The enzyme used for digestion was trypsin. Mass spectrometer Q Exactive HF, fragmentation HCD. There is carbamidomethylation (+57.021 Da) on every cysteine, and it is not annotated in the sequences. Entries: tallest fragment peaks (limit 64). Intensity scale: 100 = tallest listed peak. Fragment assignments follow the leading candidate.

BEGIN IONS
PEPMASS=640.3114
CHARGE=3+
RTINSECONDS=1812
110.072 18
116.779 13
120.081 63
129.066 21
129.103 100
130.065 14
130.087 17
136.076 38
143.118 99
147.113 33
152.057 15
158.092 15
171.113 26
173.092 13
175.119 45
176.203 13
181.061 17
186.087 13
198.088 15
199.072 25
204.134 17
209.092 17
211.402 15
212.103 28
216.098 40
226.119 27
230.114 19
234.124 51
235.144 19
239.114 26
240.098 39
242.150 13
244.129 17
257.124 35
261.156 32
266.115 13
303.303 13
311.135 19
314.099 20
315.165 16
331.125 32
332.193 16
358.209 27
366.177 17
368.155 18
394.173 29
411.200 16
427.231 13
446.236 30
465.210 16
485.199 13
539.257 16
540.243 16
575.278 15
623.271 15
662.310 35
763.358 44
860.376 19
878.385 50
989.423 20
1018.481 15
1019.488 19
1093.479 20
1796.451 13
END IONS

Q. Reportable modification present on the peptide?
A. No reportable modification.

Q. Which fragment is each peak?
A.
147.11,y(1)
261.16,y(2)
332.19,y(3)
446.24,y(4)
575.28,y(5)
662.31,y(6)
763.36,y(7)
878.39,y(8)
1093.48,y(10)
171.11,b(2)
427.23,b(4)
129.10,y(1)-H2O
130.09,y(1)-NH3
244.13,y(2)-NH3
315.17,y(3)-NH3
860.38,y(8)-H2O
989.42,y(9)-NH3
143.12,a(2)
212.10,int. TAG-H2O
230.11,int. TAG
331.13,int. SQD

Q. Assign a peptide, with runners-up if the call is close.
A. GIQQATAGVSQDTSENANK, probability 99%